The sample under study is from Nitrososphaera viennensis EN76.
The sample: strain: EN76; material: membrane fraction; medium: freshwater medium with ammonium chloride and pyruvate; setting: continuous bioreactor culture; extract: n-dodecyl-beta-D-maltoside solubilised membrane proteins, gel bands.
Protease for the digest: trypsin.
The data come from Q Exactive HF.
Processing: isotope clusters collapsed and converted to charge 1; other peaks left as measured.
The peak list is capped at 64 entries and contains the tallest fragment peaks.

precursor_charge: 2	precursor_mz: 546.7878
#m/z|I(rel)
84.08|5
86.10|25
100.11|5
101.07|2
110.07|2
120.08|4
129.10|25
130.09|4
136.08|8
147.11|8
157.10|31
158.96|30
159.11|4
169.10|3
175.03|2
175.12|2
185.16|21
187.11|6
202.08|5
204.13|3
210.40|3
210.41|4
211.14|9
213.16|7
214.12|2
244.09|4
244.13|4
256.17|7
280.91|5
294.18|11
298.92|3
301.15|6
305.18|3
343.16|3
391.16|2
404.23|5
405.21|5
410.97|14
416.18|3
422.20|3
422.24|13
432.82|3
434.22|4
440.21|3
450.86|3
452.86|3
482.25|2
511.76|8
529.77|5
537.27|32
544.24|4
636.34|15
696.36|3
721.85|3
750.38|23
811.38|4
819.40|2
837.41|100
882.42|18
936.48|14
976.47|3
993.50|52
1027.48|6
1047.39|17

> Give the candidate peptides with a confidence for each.
VGVSNVDQFK 99%

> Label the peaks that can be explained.
K-NH3 immonium (84.08), Q immonium (101.07), F immonium (120.08), a2 (129.10), y1-NH3 (130.09), y1 (147.11), b2 (157.10), int(VS-CO) (159.11), int(VS-H2O) (169.10), int(VS) (187.11), int(SN) (202.08), int(NV) (214.12), int(DQ) (244.09), int(GVS) (244.13), b3 (256.17), y2 (294.18), int(VSN) (301.15), int(VDQ) (343.16), int(DQF) (391.16), y3-H2O (404.23), y3-NH3 (405.21), int(SNVD) (416.18), y3 (422.24), b5-NH3 (440.21), y4 (537.27), y5 (636.34), y6 (750.38), y7-H2O (819.40), y7 (837.41), y8 (936.48), y9-NH3 (976.47), y9 (993.50)

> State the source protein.
Thioredoxin domain-containing protein (NVIE_010760, A0A060HIE3), residues 165 to 174.

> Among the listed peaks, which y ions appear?
y1, y2, y3, y4, y5, y6, y7, y8 and y9.

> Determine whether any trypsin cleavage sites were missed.
None present.

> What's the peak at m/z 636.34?
The ion at m/z 636.34 is y5, corresponding to the last 5 residues (VDQFK), charge 1+.